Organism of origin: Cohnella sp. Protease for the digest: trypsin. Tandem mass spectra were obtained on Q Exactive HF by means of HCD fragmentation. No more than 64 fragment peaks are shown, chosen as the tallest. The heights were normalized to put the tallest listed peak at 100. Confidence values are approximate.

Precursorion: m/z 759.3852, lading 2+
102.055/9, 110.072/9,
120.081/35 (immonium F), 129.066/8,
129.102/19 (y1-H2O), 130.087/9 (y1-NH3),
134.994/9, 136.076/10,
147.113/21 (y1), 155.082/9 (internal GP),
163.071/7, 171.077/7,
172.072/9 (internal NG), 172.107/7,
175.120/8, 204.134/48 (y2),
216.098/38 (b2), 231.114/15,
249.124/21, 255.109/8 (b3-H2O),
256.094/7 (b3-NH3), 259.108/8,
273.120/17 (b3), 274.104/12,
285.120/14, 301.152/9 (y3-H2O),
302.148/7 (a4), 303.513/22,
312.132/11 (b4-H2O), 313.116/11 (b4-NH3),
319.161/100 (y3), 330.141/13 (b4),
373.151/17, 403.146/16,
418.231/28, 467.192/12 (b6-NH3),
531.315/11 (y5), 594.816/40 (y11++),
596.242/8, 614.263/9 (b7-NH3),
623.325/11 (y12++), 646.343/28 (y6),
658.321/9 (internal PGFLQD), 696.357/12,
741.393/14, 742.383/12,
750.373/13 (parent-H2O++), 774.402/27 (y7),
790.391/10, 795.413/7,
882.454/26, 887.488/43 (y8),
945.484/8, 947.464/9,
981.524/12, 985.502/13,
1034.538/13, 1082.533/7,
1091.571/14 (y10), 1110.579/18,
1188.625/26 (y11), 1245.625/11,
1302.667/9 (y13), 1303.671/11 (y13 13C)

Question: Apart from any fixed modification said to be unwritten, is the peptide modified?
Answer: No.

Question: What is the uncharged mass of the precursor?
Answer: By the relation M = (m/z − 1.00728) × 2, M is 1516.756 Da.

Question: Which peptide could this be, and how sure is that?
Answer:
1. TNGGPGFLQDVLDGK, probability 0.98

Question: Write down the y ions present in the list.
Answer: y1, y2, y3, y5, y6, y7, y8, y10, y11, y12 and y13.

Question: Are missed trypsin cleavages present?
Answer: None present.

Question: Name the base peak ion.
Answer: The ion y3 gives the peak at m/z 319.161; it corresponds to the last 3 residues (DGK), charge 1+.

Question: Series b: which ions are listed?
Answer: b2, b3 and b4.